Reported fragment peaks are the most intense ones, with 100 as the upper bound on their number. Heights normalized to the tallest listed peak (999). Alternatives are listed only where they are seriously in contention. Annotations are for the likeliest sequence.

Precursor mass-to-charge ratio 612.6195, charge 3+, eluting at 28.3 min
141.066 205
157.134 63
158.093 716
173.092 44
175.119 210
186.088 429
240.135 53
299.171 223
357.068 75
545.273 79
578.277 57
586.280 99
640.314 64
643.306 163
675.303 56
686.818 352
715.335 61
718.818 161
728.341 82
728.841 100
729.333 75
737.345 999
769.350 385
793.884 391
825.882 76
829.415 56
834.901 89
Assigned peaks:
- y13-CH4SO^2+, 737.345
- a2, 158.093
- b2, 186.088
- y14-CH4SO^2+, 793.884
- y13^2+, 769.350
- y12-CH4SO^2+, 686.818
- b3, 299.171
- y1, 175.119
- y11-CH4SO^2+, 643.306
- y12^2+, 718.818
- y5, 545.273
- y14^2+, 825.882
- b13-H2O^2+, 729.333
- y11^2+, 675.303
Candidate sequences:
  NAITSNHM[Oxidation]SRYPSGER - 90%
Mods: oxidation on M8
Formula: C74H118N26O27S
Monoisotopic mass: 1834.8380 Da
Error: -0.7 ppm
Cleavages seen: 6 of 15
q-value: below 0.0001
Source protein: Complement factor H (CFH, F6ZQ77)
Position in protein: 1011-1026
Measured neutral mass: 1834.837 Da

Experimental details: Taxonomy: Equus caballus. Proteins were proteolysed with trypsin. Fragmented by HCD.